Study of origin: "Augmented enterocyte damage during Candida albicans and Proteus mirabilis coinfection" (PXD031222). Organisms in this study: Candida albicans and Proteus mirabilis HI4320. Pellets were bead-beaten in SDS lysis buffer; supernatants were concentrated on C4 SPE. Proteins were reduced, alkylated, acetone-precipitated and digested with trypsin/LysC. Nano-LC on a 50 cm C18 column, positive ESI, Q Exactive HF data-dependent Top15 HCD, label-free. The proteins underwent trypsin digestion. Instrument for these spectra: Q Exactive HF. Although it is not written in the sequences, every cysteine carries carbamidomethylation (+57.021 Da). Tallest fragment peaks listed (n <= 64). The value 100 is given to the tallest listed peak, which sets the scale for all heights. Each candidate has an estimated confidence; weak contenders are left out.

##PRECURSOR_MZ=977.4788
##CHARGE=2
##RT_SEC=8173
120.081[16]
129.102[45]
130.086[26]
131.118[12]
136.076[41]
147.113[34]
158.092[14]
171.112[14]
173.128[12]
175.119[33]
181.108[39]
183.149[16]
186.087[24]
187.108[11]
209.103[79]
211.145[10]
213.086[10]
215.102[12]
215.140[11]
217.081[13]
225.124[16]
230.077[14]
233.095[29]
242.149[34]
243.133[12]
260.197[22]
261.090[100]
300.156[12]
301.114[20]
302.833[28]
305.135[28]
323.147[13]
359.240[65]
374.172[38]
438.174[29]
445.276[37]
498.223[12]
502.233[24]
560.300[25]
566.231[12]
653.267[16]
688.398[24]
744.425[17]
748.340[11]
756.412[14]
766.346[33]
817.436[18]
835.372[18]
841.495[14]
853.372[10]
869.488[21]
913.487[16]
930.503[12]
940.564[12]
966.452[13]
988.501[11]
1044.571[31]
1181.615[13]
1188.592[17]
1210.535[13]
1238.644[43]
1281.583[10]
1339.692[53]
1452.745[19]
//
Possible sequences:
1. HANDQSLSIEDAIDNALK | 99%
Formula: C81H132N24O32
Precursor mass error: -0.5 ppm
From protein: PTS-dependent dihydroxyacetone kinase, ADP-binding subunit (dhaL, B4EW91)
Organism: Proteus mirabilis
Order not fixed by the main ion series: H1-A2, E10-D11, N15-A16
Peak assignments: 209.103 is b2, 129.102 is y1-18, 181.108 is a2, 445.276 is y4, 147.113 is y1, 766.346 is b7, 438.174 is b4, 305.135 is b3-18, 130.086 is y1-17, 560.300 is y5, 260.197 is y2, 301.114 is internal-AND, 835.372 is b8-18, 1188.592 is y11, 744.425 is y7, 653.267 is b6, 323.147 is b3, 966.452 is b9, 1210.535 is b11, 566.231 is b5, 300.156 is internal-DAI, 988.501 is y9, 748.340 is b7-18, 853.372 is b8, 1281.583 is b12
Likely interfering peptide: MELQITGHNIELTDALR (2+, m/z 977.51): 175.119 is y1, 261.090 is b2, 359.240 is y3, 374.172 is b3, 502.233 is b4, 688.398 is y6, 817.436 is y7, 1044.571 is y9, 1238.644 is y11, 1339.692 is y12